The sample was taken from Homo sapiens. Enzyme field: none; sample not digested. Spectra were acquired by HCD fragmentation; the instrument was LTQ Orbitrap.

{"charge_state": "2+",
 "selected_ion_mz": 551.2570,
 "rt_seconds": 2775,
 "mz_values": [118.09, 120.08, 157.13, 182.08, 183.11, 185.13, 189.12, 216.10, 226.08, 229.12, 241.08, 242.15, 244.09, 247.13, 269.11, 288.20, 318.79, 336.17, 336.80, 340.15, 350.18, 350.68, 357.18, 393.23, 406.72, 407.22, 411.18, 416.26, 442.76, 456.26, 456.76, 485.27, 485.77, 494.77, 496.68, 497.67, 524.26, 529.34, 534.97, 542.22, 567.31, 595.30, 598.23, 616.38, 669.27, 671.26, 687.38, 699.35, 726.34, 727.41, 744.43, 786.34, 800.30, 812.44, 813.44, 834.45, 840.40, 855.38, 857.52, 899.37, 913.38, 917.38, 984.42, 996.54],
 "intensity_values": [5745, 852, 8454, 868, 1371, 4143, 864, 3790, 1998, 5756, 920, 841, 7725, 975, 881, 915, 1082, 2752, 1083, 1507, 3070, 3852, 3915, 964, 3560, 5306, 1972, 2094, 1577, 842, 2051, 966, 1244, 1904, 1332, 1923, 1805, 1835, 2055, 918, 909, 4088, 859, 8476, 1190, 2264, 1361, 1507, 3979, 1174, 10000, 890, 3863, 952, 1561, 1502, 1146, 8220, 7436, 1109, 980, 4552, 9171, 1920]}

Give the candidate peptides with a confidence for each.
ALMAHAMEEV
Probability: 99%
Close rivals: none found

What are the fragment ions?
984.42 is b9, 157.13 is a2, 855.38 is b8, 229.12 is y2-18, 118.09 is y1, 917.38 is y8, 185.13 is b2, 595.30 is b6, 726.34 is b7, 411.18 is int(MAHA), 524.26 is b5, 340.15 is int(MAH), 899.37 is y8-18, 247.13 is y2, 567.31 is a6, 786.34 is y7